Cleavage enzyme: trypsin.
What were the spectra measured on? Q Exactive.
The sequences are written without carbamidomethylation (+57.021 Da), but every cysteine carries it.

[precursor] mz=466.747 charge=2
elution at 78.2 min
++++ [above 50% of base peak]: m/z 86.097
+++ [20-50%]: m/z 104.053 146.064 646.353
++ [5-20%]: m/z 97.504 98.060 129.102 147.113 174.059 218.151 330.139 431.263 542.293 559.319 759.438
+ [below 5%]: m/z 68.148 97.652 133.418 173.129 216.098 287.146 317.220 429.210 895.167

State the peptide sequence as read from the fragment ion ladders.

A neutral mass of 931.479 Da follows from the precursor at m/z 466.747 with charge 2+.

y series read C-terminus first; origin at water plus a proton (19.018):
y1 147.113: +128.095 = K
y2 218.151: +71.038 = A
y3 317.220: +99.069 = V
y4 431.263: +114.043 = N
y5 559.319: +128.056 = Q
y6 646.353: +87.034 = S
y7 759.438: +113.085 = L/I
From: last y ion; to: whole peptide (MH+); difference: 173.05 = M with the terminal +42.01

b series (read from the N-terminus; start 1.007, a proton):
b1 174.059: +173.052 = M with the terminal +42.01
b2 287.146: +113.087 = L/I

The matched peptide is [Acetyl]-MLSQNVAK, calculated mass 931.480 Da. The ladders do not distinguish L from I.

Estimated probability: 0.99
Assignments: immonium L/I 86.097 | immonium M 104.053 | y1-H2O 129.102 | a1 146.064 | y1 147.113 | b1 174.059 | int. SQ 216.098 | y2 218.151 | b2 287.146 | y3 317.220 | int. SQN 330.139 | int. SQNV 429.210 | y4 431.263 | y5-NH3 542.293 | y5 559.319 | y6 646.353 | y7 759.438